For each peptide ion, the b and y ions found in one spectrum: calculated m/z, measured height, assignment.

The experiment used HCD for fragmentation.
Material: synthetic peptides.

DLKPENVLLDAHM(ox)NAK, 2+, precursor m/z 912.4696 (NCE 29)
229.118 Th / 5 = b2+
332.193 Th / 8 = y3+
357.213 Th / 8 = b3+
479.228 Th / 12 = y4+
583.309 Th / 12 = b5+
616.287 Th / 16 = y5+
687.324 Th / 27 = y6+
734.367 Th / 57 = y13++
796.420 Th / 7 = b7+
798.414 Th / 27 = y14++
802.351 Th / 25 = y7+
839.417 Th / 9 = b15++
854.956 Th / 21 = y15++
909.504 Th / 10 = b8+
915.435 Th / 27 = y8+
1028.519 Th / 34 = y9+
1127.588 Th / 6 = y10+
1137.615 Th / 11 = b10+
1370.673 Th / 7 = y12+
1467.726 Th / 100 = y13+

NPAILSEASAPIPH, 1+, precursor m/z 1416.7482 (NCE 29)
156.077 Th / 7 = y1+
253.130 Th / 100 = y2+
283.140 Th / 15 = b3+
396.224 Th / 36 = b4+
463.266 Th / 80 = y4+
509.308 Th / 30 = b5+
534.303 Th / 25 = y5+
596.340 Th / 12 = b6+
621.336 Th / 23 = y6+
692.373 Th / 33 = y7+
725.383 Th / 19 = b7+
796.420 Th / 63 = b8+
821.415 Th / 15 = y8+
883.452 Th / 23 = b9+
908.447 Th / 20 = y9+
954.489 Th / 27 = b10+
1021.531 Th / 12 = y10+
1164.626 Th / 16 = b12+
1205.652 Th / 23 = y12+
1302.705 Th / 18 = y13+

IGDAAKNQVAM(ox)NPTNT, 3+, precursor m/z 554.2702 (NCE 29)
120.066 Th / 100 = y1+
171.113 Th / 85 = b2+
234.108 Th / 69 = y2+
286.140 Th / 44 = b3+
357.177 Th / 19 = b4+
399.709 Th / 35 = b8++
428.214 Th / 20 = b5+
432.209 Th / 20 = y4+
449.243 Th / 13 = b9++
484.762 Th / 19 = b10++
546.252 Th / 11 = y5+
558.279 Th / 26 = b11++
615.301 Th / 56 = b12++
798.410 Th / 65 = b8+
897.479 Th / 35 = b9+
968.516 Th / 24 = b10+
1115.551 Th / 17 = b11+
1229.594 Th / 22 = b12+